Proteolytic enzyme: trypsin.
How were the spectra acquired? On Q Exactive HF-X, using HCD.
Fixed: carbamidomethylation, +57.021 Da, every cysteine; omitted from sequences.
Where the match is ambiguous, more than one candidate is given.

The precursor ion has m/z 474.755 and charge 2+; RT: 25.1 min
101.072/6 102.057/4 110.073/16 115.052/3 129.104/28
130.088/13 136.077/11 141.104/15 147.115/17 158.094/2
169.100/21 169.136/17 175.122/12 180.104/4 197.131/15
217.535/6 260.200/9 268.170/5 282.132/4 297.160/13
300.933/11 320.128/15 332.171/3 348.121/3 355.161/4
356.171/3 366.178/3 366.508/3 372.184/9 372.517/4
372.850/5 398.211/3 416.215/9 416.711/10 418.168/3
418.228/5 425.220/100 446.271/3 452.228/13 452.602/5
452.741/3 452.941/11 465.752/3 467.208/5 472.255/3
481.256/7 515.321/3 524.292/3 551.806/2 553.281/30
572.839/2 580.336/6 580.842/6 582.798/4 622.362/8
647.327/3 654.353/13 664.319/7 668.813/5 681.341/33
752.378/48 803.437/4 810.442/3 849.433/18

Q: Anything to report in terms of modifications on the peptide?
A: None.

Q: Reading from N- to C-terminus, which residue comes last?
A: Arginine, symbol R.

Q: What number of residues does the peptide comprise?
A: Length: 9 residues.

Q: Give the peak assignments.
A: {"imm. Q": 101.072, "int GG": 115.052, "imm. Y": 136.077, "int PA-CO": 141.104, "y1-NH3": 158.094, "int PA": 169.100, "a2": 169.136, "y1": 175.122, "b2": 197.131, "b3": 268.170, "int PAQ": 297.160, "y6-H2O(2+)": 332.171, "int PAQT": 398.211, "y8-H2O(2+)": 416.215, "y8-NH3(2+)": 416.711, "y8(2+)": 425.220, "y4": 452.228, "p-H2O(2+)": 465.752, "y5": 553.281, "y6-NH3": 664.319, "y6": 681.341, "y7": 752.378, "y8": 849.433}

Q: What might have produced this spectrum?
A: VPAQTGGYR, probability 0.99

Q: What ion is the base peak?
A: Assignment for m/z 425.220: y8(2+), i.e. the last 8 residues (PAQTGGYR), charge 2+.

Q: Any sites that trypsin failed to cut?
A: No, none.